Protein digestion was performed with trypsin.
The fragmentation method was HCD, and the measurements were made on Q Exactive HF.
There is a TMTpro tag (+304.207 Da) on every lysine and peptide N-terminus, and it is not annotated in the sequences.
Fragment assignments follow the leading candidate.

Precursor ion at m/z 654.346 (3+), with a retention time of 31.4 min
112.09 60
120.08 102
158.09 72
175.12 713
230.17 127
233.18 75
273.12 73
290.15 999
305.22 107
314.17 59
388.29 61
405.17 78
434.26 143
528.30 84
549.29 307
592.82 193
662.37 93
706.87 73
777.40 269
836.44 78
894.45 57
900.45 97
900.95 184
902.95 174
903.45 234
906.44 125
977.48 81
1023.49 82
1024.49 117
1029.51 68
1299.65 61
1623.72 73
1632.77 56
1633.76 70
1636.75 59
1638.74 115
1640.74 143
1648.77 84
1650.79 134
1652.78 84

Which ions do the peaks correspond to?
- 175.12: y1 +R
- 290.15: y2 +D
- 405.17: y3 +D
- 528.30: y6^2 +AFK
- 592.82: y7^2 +E
- 1299.65: y8 +D
- 706.87: y9^2 +L
- 434.26: b1 +E
- 549.29: b2 +D
- 662.37: b3 +L
- 777.40: b4 +D
- 906.44: b5 +E
- 977.48: b6 +A
- 836.44: b9^2 +FKD
- 158.09: y1-17
- 273.12: y2-17
- 112.09: imm(R-17)
- 120.08: imm(F)
- 305.22: whole tag

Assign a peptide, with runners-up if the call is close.
EDLDEAFKDDR [0.99]

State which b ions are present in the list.
b1, b2, b3, b4, b5, b6 and b9.

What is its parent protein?
Tensin-1 (Tns1, E9Q0S6), residues 454 to 464.

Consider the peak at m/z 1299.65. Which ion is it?
The m/z 1299.65 peak is y8, meaning the last 8 residues (DEAFKDDR), charge 1+.

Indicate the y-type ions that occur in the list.
y1, y2, y3, y6, y7, y8 and y9.